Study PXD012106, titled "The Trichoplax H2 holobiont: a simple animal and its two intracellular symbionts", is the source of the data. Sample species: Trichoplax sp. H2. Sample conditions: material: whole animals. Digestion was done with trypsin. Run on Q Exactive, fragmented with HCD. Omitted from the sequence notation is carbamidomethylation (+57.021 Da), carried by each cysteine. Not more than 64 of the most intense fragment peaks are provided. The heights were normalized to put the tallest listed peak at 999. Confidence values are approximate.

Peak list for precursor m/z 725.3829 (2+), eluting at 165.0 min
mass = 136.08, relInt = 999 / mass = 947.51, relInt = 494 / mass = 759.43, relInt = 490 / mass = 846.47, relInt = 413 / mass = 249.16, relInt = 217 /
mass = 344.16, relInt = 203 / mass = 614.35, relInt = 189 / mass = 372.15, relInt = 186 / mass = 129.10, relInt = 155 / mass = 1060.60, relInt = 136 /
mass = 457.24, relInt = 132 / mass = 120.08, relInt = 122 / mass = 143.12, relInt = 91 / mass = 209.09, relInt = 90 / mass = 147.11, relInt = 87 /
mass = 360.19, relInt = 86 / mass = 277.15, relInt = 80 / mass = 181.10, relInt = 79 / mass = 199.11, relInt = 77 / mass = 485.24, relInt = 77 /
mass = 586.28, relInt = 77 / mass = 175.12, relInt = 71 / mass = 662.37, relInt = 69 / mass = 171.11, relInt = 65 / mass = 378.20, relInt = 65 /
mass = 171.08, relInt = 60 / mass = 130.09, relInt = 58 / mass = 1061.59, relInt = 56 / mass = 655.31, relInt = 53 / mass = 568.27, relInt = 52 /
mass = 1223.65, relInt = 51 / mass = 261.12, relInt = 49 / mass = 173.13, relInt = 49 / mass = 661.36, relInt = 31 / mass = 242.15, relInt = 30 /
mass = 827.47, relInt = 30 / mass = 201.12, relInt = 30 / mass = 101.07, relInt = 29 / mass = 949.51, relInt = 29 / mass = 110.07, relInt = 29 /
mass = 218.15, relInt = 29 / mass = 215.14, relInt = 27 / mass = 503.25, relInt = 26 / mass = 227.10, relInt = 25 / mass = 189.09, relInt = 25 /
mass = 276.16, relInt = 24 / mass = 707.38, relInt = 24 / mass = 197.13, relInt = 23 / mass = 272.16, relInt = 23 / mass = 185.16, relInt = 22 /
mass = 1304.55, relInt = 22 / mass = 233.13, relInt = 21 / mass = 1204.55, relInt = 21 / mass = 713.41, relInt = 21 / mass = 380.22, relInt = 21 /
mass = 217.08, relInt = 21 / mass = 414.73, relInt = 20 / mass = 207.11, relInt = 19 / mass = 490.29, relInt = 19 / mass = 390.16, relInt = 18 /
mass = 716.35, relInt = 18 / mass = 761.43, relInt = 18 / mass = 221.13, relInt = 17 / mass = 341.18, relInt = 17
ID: EPYLTSPTATITR
Est. probability: 0.99
Other candidates: -
Chemical formula: C64H104N16O22; Intensity explained: 68%; Bonds covered: 9 of 12; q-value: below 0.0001; Neutral mass: 1448.751 Da
Fragment annotation:
mass = 136.08, relInt = 999, ann = Y immonium / mass = 947.51, relInt = 494, ann = y9 / mass = 759.43, relInt = 490, ann = y7 / mass = 846.47, relInt = 413, ann = y8 / mass = 249.16, relInt = 217, ann = internal-YL-CO /
mass = 344.16, relInt = 203, ann = ? / mass = 614.35, relInt = 189, ann = ? / mass = 372.15, relInt = 186, ann = b3-H2O / mass = 129.10, relInt = 155, ann = ? / mass = 1060.60, relInt = 136, ann = y10 /
mass = 457.24, relInt = 132, ann = ? / mass = 120.08, relInt = 122, ann = ? / mass = 143.12, relInt = 91, ann = ? / mass = 209.09, relInt = 90, ann = b2-H2O / mass = 147.11, relInt = 87, ann = ? /
mass = 360.19, relInt = 86, ann = internal-YLT-H2O / mass = 277.15, relInt = 80, ann = internal-YL / mass = 181.10, relInt = 79, ann = ? / mass = 199.11, relInt = 77, ann = a2 / mass = 485.24, relInt = 77, ann = b4-H2O /
mass = 586.28, relInt = 77, ann = b5-H2O / mass = 175.12, relInt = 71, ann = y1 / mass = 662.37, relInt = 69, ann = y6 / mass = 171.11, relInt = 65, ann = ? / mass = 378.20, relInt = 65, ann = internal-YLT /
mass = 171.08, relInt = 60, ann = internal-TS-H2O / mass = 130.09, relInt = 58, ann = ? / mass = 1061.59, relInt = 56, ann = ? / mass = 655.31, relInt = 53, ann = ? / mass = 568.27, relInt = 52, ann = ? /
mass = 1223.65, relInt = 51, ann = y11 / mass = 261.12, relInt = 49, ann = internal-PY / mass = 173.13, relInt = 49, ann = ? / mass = 661.36, relInt = 31, ann = ? / mass = 242.15, relInt = 30, ann = ? /
mass = 827.47, relInt = 30, ann = ? / mass = 201.12, relInt = 30, ann = ? / mass = 101.07, relInt = 29, ann = ? / mass = 949.51, relInt = 29, ann = ? / mass = 110.07, relInt = 29, ann = ? /
mass = 218.15, relInt = 29, ann = ? / mass = 215.14, relInt = 27, ann = internal-LT / mass = 503.25, relInt = 26, ann = b4 / mass = 227.10, relInt = 25, ann = b2 / mass = 189.09, relInt = 25, ann = internal-TS /
mass = 276.16, relInt = 24, ann = y2 / mass = 707.38, relInt = 24, ann = ? / mass = 197.13, relInt = 23, ann = internal-LT-H2O / mass = 272.16, relInt = 23, ann = ? / mass = 185.16, relInt = 22, ann = ? /
mass = 1304.55, relInt = 22, ann = ? / mass = 233.13, relInt = 21, ann = internal-PY-CO / mass = 1204.55, relInt = 21, ann = ? / mass = 713.41, relInt = 21, ann = ? / mass = 380.22, relInt = 21, ann = y7++ /
mass = 217.08, relInt = 21, ann = ? / mass = 414.73, relInt = 20, ann = y8-H2O++ / mass = 207.11, relInt = 19, ann = ? / mass = 490.29, relInt = 19, ann = y4 / mass = 390.16, relInt = 18, ann = b3 /
mass = 716.35, relInt = 18, ann = ? / mass = 761.43, relInt = 18, ann = ? / mass = 221.13, relInt = 17, ann = ? / mass = 341.18, relInt = 17, ann = ?